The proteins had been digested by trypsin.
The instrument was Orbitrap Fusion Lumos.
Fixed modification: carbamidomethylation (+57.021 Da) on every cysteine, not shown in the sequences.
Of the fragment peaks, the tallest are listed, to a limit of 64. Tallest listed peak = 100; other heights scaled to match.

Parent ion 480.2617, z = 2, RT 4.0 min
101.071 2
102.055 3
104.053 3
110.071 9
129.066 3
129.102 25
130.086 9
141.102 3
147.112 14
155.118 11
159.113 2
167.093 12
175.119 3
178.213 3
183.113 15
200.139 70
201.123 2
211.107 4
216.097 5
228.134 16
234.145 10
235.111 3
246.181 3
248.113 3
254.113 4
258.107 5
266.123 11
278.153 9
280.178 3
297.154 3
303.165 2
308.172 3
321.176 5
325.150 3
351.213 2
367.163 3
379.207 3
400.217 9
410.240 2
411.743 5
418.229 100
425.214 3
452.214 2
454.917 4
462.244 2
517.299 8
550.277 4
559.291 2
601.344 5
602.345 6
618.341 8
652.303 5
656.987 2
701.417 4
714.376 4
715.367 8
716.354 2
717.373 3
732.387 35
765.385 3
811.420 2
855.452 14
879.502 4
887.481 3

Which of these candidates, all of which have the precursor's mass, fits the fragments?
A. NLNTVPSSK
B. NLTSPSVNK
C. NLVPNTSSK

The answer is A.

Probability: 0.99
What each peak is:
| m/z | ion |
|---|---|
| 418.229 | y4+ |
| 200.139 | a2+ |
| 732.387 | y7+ |
| 129.102 | y1-H2O+ |
| 228.134 | b2+ |
| 183.113 | internal-TV-H2O |
| 147.112 | y1+ |
| 234.145 | y2+ |
| 400.217 | y4-H2O+ |
| 130.086 | y1-NH3+ |
| 715.367 | y7-NH3+ |
| 618.341 | y6+ |
| 517.299 | y5+ |
| 216.097 | internal-NT |
| 321.176 | y3+ |
| 211.107 | b2-NH3+ |
| 714.376 | y7-H2O+ |
| 325.150 | b3-NH3+ |
| 425.214 | b4-H2O+ |
| 303.165 | y3-H2O+ |
| 201.123 | internal-TV |